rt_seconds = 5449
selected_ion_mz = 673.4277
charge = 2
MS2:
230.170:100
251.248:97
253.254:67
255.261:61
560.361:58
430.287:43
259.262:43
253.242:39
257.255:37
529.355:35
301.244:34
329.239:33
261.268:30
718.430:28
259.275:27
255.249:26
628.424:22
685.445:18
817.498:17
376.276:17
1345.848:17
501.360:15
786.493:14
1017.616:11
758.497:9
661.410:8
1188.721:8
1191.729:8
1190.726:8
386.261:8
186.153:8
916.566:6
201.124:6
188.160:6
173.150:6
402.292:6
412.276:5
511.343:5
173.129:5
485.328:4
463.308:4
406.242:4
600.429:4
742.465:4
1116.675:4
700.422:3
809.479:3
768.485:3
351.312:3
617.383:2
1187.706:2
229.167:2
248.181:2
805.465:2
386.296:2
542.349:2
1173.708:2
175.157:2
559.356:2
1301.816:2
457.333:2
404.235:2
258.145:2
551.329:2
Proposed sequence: (tmt)-VTVVGTPSK(tmt)
Estimated confidence: 99%
PTMs: a TMT 6/10/11-plex tag on the N-terminus and a TMT 6/10/11-plex tag on K9 | Formula: C55[13C]8H110N12[15N]2O17 | Precursor mass error: +1.9 ppm | Intensity explained: 49% | Backbone bonds with an ion: 8 of 8 | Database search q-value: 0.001 | Neutral mass: 1344.841 Da
Fragment ions: y(1) = 376.276, y(2) = 463.308, y(3) = 560.361, y(4) = 661.410, y(5) = 718.430, y(6) = 817.498, y(7) = 916.566, y(8) = 1017.616, b(1) = 329.239, b(2) = 430.287, b(3) = 529.355, b(4) = 628.424, b(5) = 685.445, b(6) = 786.493, y(3)-H2O = 542.349, y(5)-H2O = 700.422, b(2)-H2O = 412.276, b(3)-H2O = 511.343, b(6)-H2O = 768.485, a(1) = 301.244, a(2) = 402.292, a(3) = 501.360, a(4) = 600.429, a(6) = 758.497, parent = 1345.848, int. VGT = 258.145, whole tag = 230.170

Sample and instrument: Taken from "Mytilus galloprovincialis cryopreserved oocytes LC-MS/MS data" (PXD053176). In terms of species, the sample is from Mytilus galloprovincialis. The study tests how two cryoprotectants, dimethyl sulfoxide and ethylene glycol, affect Mediterranean mussel oocytes, either alone with flash freezing or followed by monitored slow freezing, against seawater controls. Oocytes from four females were split into five treatments. The 20 samples were TMT-labelled and pooled, so each run holds a mix of conditions. Conditions of this sample: material: oocytes; multiplexed conditions: seawater control, DMSO 1.5 M, ethylene glycol 1.5 M, each cryoprotectant with flash freezing or monitored slow freezing; fraction: 6. Digested with trypsin. The data come from LTQ Orbitrap Elite.